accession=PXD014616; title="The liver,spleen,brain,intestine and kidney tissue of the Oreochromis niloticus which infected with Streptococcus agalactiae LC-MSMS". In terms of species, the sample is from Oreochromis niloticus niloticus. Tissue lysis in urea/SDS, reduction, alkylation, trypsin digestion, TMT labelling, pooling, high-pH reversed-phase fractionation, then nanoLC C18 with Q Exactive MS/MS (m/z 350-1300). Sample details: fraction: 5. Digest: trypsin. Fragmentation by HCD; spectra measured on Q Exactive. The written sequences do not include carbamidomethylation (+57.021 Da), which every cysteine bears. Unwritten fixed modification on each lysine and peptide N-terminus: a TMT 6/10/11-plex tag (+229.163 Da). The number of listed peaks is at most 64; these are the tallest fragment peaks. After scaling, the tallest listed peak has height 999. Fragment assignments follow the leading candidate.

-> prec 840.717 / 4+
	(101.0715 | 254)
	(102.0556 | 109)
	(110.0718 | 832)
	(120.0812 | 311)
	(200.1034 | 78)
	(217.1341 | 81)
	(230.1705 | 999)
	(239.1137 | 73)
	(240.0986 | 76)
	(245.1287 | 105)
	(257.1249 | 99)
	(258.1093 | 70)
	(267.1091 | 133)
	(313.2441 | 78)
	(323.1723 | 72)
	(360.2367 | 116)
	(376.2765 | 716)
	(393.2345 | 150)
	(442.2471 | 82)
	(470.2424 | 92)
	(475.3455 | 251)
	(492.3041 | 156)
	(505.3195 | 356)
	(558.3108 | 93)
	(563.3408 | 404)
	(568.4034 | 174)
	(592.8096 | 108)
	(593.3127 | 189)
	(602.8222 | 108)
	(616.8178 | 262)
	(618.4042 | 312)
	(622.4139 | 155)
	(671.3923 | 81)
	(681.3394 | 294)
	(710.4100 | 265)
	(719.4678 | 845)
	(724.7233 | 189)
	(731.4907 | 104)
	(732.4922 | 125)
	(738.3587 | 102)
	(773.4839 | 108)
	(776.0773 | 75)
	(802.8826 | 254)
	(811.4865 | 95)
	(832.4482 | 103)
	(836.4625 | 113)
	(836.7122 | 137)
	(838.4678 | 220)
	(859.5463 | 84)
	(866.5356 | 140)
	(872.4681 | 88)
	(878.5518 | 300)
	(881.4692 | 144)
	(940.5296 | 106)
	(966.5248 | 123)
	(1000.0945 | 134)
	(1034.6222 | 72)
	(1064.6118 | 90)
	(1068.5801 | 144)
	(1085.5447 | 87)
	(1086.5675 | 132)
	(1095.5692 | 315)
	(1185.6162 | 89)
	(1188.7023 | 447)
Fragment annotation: imm(Q) (101.0715), imm(E) (102.0556), imm(H) (110.0718), imm(F) (120.0812), internal-FP-CO (217.1341), cleaved tag (230.1705), internal-EH-CO (239.1137), internal-QE-H2O (240.0986), internal-FP (245.1287), internal-QQ (257.1249), internal-QE (258.1093), internal-EH (267.1091), internal-PGPA (323.1723), y(4)++ (360.2367), y(1) (376.2765), b(1) (393.2345), internal-PGPAF (470.2424), y(2) (475.3455), b(2) (492.3041), b(3) (563.3408), internal-PLK (568.4034), b(8)++ (616.8178), y(3) (622.4139), b(9)++ (681.3394), b(4) (710.4100), y(4) (719.4678), b(14)+++ (724.7233), b(10)++ (738.3587), y(10)++ (773.4839), b(16)+++ (776.0773), b(11)++ (802.8826), p-NH3++++ (836.4625), p-NH3++++ isotope (836.7122), b(5) (838.4678), y(5) (866.5356), y(12)++ (878.5518), b(6) (966.5248), y(14)++ (1000.0945), y(7) (1034.6222), y(15)++ (1064.6118), b(7) (1095.5692), y(9) (1188.7023)
Best hit: YVAFQQEHENEPLKPGPAFPFVK
Chance of being right: 99%
Modifications: only the fixed ones; Cleavages seen: 19 of 22; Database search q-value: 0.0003; Source protein: 5'-nucleotidase, cytosolic IB b (nt5c1bb, I3JEX0); Position in protein: 74-96; Taxon: Oreochromis niloticus; Observed mass: 3358.839 Da; Order taken from the database: P12-L13, P15-G16, P17-A18